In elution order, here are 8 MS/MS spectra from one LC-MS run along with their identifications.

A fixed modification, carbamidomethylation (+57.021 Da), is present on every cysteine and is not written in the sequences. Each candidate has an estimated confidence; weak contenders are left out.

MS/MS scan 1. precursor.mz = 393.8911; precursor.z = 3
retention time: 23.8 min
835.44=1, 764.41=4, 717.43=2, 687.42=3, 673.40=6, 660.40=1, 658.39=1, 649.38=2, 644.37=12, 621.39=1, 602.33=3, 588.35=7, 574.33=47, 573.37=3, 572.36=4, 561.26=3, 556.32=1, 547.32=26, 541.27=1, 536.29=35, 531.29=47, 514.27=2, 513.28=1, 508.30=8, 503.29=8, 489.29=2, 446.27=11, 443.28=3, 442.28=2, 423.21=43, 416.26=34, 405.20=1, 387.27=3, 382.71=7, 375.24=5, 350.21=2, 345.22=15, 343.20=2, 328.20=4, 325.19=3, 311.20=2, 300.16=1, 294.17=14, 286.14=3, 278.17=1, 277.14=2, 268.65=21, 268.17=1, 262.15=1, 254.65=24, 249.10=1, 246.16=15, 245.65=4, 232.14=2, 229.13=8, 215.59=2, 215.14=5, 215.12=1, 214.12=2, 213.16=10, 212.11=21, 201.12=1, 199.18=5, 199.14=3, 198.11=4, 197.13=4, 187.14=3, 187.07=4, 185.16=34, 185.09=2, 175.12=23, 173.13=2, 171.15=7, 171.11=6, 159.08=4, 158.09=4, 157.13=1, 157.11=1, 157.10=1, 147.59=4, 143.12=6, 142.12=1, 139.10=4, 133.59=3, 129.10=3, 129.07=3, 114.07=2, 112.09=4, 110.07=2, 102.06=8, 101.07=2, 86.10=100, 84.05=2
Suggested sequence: RHELLDAVAR
Estimated confidence: almost certain
Interpreted peaks: 84.05 (E-H2O immonium) | 86.10 (L/I immonium) | 102.06 (E immonium) | 110.07 (H immonium) | 112.09 (R-NH3 immonium) | 143.12 (int AV-CO) | 147.59 (b2 2+) | 157.11 (y1-H2O) | 158.09 (y1-NH3) | 159.08 (int DA-CO) | 171.11 (int AV) | 175.12 (y1) | 187.07 (int DA) | 212.11 (b3 2+) | 229.13 (y2-NH3) | 246.16 (y2) | 268.65 (b4 2+) | 277.14 (b2-NH3) | 286.14 (int DAV) | 294.17 (b2) | 300.16 (int LDA) | 325.19 (b5 2+) | 328.20 (y3-NH3) | 345.22 (y3) | 382.71 (b6 2+) | 405.20 (b3-H2O) | 416.26 (y4) | 423.21 (b3) | 508.30 (a4) | 513.28 (y5-H2O) | 514.27 (y5-NH3) | 531.29 (y5) | 536.29 (b4) | 644.37 (y6) | 649.38 (b5) | 764.41 (b6) | 835.44 (b7)
Likely co-fragmented peptide: AGITAISR, charge 2, m/z 394.73; its peaks: 129.07 (b2) | 262.15 (y2) | 343.20 (b4) | 375.24 (y3) | 446.27 (y4) | 547.32 (y5) | 660.40 (y6)

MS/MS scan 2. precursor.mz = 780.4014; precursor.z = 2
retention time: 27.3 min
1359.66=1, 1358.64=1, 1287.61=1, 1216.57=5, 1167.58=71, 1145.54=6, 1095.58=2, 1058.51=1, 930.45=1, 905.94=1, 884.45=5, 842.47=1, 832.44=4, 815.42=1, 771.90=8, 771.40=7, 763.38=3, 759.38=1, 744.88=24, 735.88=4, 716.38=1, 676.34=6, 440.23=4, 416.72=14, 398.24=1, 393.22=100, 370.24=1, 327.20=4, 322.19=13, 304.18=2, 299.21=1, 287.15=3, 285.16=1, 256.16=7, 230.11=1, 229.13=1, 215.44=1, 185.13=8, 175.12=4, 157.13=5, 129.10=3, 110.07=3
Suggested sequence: ALAAASQDRPADFRA
Estimated confidence: almost certain
Interpreted peaks: 157.13 (a2) | 185.13 (b2) | 229.13 (y2-NH3) | 230.11 (int AAS) | 256.16 (b3) | 299.21 (a4) | 304.18 (int FR) | 327.20 (b4) | 370.24 (a5) | 393.22 (y3) | 398.24 (b5) | 416.72 (y7 2+) | 440.23 (int DRPA) | 676.34 (y6) | 735.88 (b14 2+) | 744.88 (y14 2+) | 771.40 (precursor-H2O 2+) | 771.90 (precursor-H2O 2+ M+1) | 815.42 (y7-NH3) | 832.44 (y7) | 884.45 (b9) | 930.45 (y8-NH3) | 1058.51 (y9-NH3) | 1145.54 (y10-NH3) | 1167.58 (b12) | 1216.57 (y11-NH3) | 1287.61 (y12-NH3) | 1358.64 (y13-NH3)

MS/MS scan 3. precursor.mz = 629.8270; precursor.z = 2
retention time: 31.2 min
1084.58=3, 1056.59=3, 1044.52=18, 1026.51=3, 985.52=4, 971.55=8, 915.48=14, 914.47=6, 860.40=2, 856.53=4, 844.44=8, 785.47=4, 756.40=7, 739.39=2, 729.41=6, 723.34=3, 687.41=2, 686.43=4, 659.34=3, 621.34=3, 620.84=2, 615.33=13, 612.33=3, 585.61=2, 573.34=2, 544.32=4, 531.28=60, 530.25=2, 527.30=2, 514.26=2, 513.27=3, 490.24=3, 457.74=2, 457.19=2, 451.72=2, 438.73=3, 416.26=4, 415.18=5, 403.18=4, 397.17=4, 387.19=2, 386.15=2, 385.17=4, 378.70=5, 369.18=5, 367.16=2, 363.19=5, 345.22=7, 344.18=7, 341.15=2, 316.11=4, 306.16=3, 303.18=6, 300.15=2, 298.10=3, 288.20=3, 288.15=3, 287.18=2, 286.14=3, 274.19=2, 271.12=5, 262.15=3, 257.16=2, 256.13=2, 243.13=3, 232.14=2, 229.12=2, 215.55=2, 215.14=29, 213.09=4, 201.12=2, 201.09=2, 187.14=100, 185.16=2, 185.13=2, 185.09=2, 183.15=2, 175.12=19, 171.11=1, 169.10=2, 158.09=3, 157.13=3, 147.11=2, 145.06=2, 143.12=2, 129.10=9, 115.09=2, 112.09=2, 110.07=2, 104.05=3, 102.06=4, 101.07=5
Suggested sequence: TIEADVVPASEK
Estimated confidence: almost certain
Interpreted peaks: 102.06 (E immonium) | 129.10 (y1-H2O) | 147.11 (y1) | 169.10 (int PA) | 187.14 (a2) | 201.09 (int EA) | 215.14 (b2) | 243.13 (int IE) | 256.13 (int PAS) | 286.14 (int ADV) | 298.10 (int EAD-H2O) | 316.11 (int EAD) | 344.18 (b3) | 363.19 (y3) | 415.18 (int EADV) | 513.27 (y5-H2O) | 530.25 (b5) | 531.28 (y5) | 612.33 (y6-H2O) | 729.41 (y7) | 844.44 (y8) | 915.48 (y9) | 1026.51 (y10-H2O) | 1044.52 (y10)

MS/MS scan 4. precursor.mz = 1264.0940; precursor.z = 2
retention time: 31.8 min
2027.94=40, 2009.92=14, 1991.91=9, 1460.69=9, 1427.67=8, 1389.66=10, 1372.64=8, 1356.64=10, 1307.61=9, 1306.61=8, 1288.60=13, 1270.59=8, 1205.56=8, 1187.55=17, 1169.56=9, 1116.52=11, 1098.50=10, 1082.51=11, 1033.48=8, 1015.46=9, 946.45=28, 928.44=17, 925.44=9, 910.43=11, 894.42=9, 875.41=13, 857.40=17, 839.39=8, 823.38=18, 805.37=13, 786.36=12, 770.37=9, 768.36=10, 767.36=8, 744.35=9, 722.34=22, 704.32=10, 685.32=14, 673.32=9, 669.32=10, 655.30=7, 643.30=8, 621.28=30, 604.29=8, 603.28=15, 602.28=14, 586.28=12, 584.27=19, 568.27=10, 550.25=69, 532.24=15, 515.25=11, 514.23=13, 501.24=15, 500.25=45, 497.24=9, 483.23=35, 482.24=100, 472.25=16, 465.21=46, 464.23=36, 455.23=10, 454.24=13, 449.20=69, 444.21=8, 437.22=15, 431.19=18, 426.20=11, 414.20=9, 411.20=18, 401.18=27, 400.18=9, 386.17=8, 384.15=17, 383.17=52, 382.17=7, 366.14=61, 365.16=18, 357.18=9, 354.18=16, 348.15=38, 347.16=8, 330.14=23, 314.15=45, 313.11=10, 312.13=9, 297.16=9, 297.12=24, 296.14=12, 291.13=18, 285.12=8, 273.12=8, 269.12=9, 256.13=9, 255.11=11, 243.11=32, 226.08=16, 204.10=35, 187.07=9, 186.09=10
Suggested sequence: QNASVPSTSAGTTTAASTATTATTGSGQ
Estimated confidence: almost certain
Interpreted peaks: 186.09 (y2-H2O) | 187.07 (y2-NH3) | 204.10 (y2) | 226.08 (b2-NH3) | 243.11 (b2) | 273.12 (y3-H2O) | 291.13 (y3) | 296.14 (b3-H2O) | 297.12 (b3-NH3) | 314.15 (b3) | 330.14 (y4-H2O) | 347.16 (int STSA) | 348.15 (y4) | 383.17 (b4-H2O) | 384.15 (b4-NH3) | 401.18 (b4) | 431.19 (y5-H2O) | 444.21 (int PSTSA) | 449.20 (y5) | 472.25 (a5) | 482.24 (b5-H2O) | 500.25 (b5) | 532.24 (y6-H2O) | 550.25 (y6) | 603.28 (y7-H2O) | 621.28 (y7) | 704.32 (y8-H2O) | 722.34 (y8) | 767.36 (b8-H2O) | 768.36 (b8-NH3) | 805.37 (y9-H2O) | 823.38 (y9) | 894.42 (y10) | 925.44 (b10-H2O) | 1307.61 (y15-H2O) | 1356.64 (b15-H2O) | 1427.67 (b16-H2O) | 2009.92 (y23-H2O) | 2027.94 (y23)

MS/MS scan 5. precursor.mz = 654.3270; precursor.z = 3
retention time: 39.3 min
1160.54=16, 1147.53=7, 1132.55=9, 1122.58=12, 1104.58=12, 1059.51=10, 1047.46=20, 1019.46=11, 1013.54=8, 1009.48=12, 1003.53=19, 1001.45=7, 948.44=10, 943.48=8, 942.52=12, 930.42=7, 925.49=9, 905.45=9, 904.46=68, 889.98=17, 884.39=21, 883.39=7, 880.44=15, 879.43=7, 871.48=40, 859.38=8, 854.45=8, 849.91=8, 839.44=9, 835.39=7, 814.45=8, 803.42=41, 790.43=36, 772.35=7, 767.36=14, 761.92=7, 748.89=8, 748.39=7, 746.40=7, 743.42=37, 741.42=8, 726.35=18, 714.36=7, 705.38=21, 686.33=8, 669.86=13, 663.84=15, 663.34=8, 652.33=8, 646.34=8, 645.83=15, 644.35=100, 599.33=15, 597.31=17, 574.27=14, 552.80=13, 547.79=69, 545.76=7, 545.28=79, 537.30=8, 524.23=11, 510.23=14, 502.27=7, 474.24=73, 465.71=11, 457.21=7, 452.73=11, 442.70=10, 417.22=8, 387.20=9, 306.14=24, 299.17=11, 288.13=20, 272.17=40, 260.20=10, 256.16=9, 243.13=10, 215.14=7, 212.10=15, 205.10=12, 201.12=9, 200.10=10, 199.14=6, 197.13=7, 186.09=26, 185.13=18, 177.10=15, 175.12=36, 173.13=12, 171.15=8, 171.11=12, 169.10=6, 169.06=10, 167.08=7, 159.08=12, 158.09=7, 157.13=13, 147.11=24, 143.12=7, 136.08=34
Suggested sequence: ASASSSGELSAAAGAVVAGNQR
Estimated confidence: almost certain
Interpreted peaks: 158.09 (y1-NH3) | 159.08 (b2) | 175.12 (y1) | 200.10 (int AAG) | 212.10 (b3-H2O) | 417.22 (y3) | 457.21 (y4-NH3) | 474.24 (y4) | 545.28 (y5) | 644.35 (y6) | 743.42 (y7) | 772.35 (b9-H2O) | 814.45 (y8) | 854.45 (y9-NH3) | 859.38 (b10-H2O) | 871.48 (y9) | 925.49 (y10-NH3) | 930.42 (b11-H2O) | 942.52 (y10) | 948.44 (b11) | 1001.45 (b12-H2O) | 1013.54 (y11) | 1019.46 (b12) | 1147.53 (b14)
Likely co-fragmented peptide: GQLELDDAGYVK, charge 2, m/z 654.33; its peaks: 147.11 (y1) | 186.09 (b2) | 299.17 (b3) | 537.30 (y5) | 767.36 (y7) | 880.44 (y8) | 1009.48 (y9)

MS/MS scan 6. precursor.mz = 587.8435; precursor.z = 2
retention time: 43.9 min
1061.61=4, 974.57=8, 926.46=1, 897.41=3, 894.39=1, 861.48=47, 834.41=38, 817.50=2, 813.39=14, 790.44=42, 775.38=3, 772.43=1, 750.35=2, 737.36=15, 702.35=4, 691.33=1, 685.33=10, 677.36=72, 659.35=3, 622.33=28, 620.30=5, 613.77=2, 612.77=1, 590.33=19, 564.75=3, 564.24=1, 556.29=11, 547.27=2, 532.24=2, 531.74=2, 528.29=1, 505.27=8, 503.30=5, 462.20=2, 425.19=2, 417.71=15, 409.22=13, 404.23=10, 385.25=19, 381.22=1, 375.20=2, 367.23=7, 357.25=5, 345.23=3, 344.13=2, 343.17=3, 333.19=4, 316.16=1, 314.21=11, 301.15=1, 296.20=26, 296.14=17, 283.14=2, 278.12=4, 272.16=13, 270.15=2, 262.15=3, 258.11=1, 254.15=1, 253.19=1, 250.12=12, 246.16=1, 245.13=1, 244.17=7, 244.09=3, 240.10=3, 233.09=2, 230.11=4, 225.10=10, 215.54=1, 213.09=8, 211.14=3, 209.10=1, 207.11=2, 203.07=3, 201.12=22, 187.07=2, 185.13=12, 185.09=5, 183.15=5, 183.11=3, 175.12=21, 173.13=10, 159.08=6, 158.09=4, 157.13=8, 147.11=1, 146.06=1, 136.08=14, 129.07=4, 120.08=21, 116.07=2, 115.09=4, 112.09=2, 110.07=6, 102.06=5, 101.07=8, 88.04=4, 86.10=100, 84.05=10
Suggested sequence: LSIAISSVASAR
Estimated confidence: almost certain
Interpreted peaks: 86.10 (L/I immonium) | 112.09 (R-NH3 immonium) | 157.13 (int IA-CO) | 158.09 (y1-NH3) | 159.08 (int AS) | 173.13 (a2) | 175.12 (y1) | 183.11 (b2-H2O) | 185.13 (int IA) | 201.12 (b2) | 230.11 (int ASA) | 246.16 (y2) | 254.15 (int SIA-H2O) | 272.16 (int SIA) | 296.20 (b3-H2O) | 314.21 (b3) | 316.16 (y3-NH3) | 333.19 (y3) | 357.25 (a4) | 367.23 (b4-H2O) | 385.25 (b4) | 404.23 (y4) | 503.30 (y5) | 590.33 (y6) | 659.35 (y7-H2O) | 677.36 (y7) | 772.43 (y8-H2O) | 790.44 (y8) | 861.48 (y9) | 974.57 (y10)

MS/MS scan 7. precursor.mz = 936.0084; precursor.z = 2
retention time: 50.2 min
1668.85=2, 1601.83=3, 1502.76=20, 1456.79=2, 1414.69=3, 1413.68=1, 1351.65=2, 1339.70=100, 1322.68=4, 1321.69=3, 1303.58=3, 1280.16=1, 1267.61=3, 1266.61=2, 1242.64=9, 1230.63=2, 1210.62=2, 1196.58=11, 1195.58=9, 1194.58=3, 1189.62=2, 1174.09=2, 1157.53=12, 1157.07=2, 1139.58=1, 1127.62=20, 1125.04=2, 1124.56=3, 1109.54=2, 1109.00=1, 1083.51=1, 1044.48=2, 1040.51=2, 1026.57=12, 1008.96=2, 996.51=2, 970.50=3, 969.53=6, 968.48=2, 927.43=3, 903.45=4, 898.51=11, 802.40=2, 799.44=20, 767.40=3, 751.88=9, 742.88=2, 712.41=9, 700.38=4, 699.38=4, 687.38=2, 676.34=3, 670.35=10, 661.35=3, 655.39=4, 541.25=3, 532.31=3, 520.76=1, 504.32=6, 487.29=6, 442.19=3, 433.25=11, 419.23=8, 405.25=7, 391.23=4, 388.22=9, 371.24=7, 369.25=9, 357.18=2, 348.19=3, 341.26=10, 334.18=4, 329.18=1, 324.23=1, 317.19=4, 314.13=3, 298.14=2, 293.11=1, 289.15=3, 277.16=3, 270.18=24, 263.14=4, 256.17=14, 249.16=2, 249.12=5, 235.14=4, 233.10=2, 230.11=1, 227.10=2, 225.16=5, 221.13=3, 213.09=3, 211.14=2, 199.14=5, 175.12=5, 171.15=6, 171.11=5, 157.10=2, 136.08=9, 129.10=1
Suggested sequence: IGVVYPDTGAVSGPLQAAR
Estimated confidence: almost certain
Interpreted peaks: 129.10 (int GV-CO) | 136.08 (Y immonium) | 157.10 (int GV) | 171.11 (b2) | 171.15 (int VV-CO) | 175.12 (y1) | 199.14 (int VV) | 211.14 (int PL) | 213.09 (int PD) | 230.11 (int TGA) | 235.14 (int VY-CO) | 256.17 (int GVV) | 263.14 (int VY) | 270.18 (b3) | 314.13 (int PDT) | 329.18 (int TGAV) | 341.26 (a4) | 369.25 (b4) | 419.23 (int GVVY) | 442.19 (int PDTGA) | 504.32 (a5) | 532.31 (b5) | 655.39 (y6) | 661.35 (y14-H2O 2+) | 670.35 (y14 2+) | 712.41 (y7) | 742.88 (y15-H2O 2+) | 751.88 (y15 2+) | 799.44 (y8) | 898.51 (y9) | 1026.57 (y11) | 1127.62 (y12) | 1242.64 (y13) | 1321.69 (y14-H2O) | 1322.68 (y14-NH3) | 1339.70 (y14) | 1502.76 (y15) | 1601.83 (y16)

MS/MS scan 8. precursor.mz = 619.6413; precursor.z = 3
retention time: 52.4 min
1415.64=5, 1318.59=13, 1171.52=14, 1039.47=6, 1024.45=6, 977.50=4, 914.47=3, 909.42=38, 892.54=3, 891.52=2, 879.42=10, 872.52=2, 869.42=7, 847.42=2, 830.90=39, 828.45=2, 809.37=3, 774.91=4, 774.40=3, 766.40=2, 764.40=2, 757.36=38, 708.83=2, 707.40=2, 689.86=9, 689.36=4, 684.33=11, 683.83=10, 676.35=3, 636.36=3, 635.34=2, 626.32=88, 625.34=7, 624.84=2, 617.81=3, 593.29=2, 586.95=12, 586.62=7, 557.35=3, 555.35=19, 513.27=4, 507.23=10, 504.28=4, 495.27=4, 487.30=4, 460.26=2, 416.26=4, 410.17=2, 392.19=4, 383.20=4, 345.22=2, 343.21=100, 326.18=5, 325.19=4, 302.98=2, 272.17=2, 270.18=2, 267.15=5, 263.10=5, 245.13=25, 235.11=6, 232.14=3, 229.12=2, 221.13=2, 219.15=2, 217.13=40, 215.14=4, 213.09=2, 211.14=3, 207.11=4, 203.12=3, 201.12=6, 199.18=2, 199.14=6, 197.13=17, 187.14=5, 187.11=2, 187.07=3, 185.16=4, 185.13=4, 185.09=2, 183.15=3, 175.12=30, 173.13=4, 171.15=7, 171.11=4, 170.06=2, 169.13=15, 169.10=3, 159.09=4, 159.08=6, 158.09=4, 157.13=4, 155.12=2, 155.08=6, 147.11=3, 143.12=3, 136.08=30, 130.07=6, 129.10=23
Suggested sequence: VPFFDPERPGAWDPAR
Estimated confidence: almost certain
Interpreted peaks: 155.08 (int PG) | 158.09 (y1-NH3) | 159.09 (W immonium) | 169.10 (int PA) | 169.13 (a2) | 175.12 (y1) | 185.09 (int DP-CO) | 197.13 (b2) | 213.09 (int DP) | 217.13 (int PF-CO) | 235.11 (int FD-CO) | 245.13 (int PF) | 263.10 (int FD) | 343.21 (y3) | 392.19 (int PFF) | 410.17 (int FFD) | 507.23 (int PFFD) | 513.27 (y9 2+) | 617.81 (y11-NH3 2+) | 626.32 (y11 2+) | 683.83 (y12 2+) | 684.33 (y12 2+ M+1) | 757.36 (y13 2+) | 830.90 (y14 2+) | 869.42 (y8) | 879.42 (y15 2+)

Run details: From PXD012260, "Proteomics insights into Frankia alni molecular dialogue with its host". Species of origin: Frankia alni ACN14a. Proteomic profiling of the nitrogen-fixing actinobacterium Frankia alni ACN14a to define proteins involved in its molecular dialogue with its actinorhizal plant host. Digested with trypsin. The mass spectrometer was Q Exactive.